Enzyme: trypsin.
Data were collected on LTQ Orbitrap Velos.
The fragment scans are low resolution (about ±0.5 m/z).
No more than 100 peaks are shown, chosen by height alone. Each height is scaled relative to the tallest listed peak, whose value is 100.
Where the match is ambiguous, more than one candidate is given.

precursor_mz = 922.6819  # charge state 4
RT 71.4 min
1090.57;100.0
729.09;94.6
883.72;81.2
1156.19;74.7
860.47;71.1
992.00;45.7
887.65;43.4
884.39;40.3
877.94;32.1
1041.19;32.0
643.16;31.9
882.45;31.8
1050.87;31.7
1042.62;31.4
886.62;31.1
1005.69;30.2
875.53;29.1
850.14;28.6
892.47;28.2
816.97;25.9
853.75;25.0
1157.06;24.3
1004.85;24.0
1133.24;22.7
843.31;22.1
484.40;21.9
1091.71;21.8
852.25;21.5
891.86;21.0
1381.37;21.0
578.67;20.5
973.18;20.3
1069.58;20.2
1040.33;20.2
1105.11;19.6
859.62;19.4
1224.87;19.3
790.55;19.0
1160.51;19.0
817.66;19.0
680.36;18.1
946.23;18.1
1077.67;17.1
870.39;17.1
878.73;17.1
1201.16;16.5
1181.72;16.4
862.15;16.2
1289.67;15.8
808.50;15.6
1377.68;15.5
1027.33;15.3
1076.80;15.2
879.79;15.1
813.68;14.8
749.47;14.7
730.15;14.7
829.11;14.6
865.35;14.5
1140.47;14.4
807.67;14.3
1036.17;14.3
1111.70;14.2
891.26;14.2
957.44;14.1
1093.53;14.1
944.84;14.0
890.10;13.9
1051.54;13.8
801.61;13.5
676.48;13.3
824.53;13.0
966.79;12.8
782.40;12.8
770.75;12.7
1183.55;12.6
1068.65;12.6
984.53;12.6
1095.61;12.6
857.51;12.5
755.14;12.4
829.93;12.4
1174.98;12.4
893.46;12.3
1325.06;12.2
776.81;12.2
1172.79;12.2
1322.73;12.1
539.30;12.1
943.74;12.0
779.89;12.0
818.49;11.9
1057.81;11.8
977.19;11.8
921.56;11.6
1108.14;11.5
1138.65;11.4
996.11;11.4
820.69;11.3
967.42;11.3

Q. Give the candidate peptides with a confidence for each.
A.
- LRVDRNSWQEGDTYTC[Carbamidomethyl]VVMHEALHNHYTQK (confidence 99%)

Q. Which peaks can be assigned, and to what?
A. 539.30 -> y4; 676.48 -> y5; 790.55 -> y6; 1111.70 -> y9; 1377.68 -> y11; 984.53 -> y16(2+); 484.40 -> b4; 643.16 -> b10(2+); 729.09 -> b12(2+); 1041.19 -> b17(2+); 1090.57 -> b18(2+); 1156.19 -> b19(2+); 1224.87 -> b20(2+); 883.72 -> b22(3+); 1381.37 -> b23(2+); 1050.87 -> b26(3+)

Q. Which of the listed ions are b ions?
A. b4, b10, b12, b17, b18, b19, b20, b22, b23 and b26.

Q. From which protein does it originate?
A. Ig-like domain-containing protein (A0A3Q1M3L6), residues 318 to 347; the same sequence is also encoded elsewhere (other genes: 2).

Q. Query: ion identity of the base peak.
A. m/z 1090.57 is b18(2+): the first 18 residues (LRVDRNSWQEGDTYTCVV), charge 2+.

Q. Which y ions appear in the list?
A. y4, y5, y6, y9, y11 and y16.